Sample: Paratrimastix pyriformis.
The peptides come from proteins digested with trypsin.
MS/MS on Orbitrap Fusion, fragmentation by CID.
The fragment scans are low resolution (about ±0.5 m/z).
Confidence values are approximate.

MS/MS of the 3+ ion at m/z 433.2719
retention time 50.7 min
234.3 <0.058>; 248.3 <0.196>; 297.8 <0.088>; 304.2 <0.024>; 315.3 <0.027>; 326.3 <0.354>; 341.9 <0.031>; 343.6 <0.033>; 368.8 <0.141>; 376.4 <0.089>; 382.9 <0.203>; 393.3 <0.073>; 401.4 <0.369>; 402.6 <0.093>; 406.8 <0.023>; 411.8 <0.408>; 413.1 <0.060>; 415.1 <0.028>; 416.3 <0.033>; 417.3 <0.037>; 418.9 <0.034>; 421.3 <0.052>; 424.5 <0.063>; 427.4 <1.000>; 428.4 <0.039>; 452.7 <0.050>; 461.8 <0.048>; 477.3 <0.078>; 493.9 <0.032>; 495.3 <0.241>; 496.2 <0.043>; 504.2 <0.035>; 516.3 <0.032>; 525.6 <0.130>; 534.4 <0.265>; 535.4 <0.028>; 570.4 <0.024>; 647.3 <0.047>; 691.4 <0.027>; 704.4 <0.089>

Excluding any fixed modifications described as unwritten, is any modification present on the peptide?
Modified: yes (a TMT 6/10/11-plex tag on the N-terminus and a TMT 6/10/11-plex tag on K9).

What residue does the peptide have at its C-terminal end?
Lysine, symbol K.

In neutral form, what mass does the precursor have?
Evaluating 3 × (m/z − 1.00728) gives 1296.794 Da.

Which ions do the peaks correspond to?
427.4  prec-H2O+++
326.3  b5++
534.4  y3+
495.3  b3+
382.9  b6++
248.3  b3++
376.4  y1+
704.4  y5+
297.8  b4++
647.3  y4+
496.2  b3+ M+1
516.3  y3-H2O+
535.4  y3+ M+1

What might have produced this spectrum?
[TMT6plex]-AGHVGLGTK[TMT6plex]
Chance of being right: 99%

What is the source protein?
Small ribosomal subunit protein uS5 (PAPYR_3438, A0ABQ9YN29), residues 125 to 133.

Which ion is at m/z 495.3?
The signal at m/z 495.3 is annotated b3+: the first 3 residues (AGH), charge 1+.

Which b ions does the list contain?
b3, b4, b5 and b6.

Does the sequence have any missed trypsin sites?
No site was missed.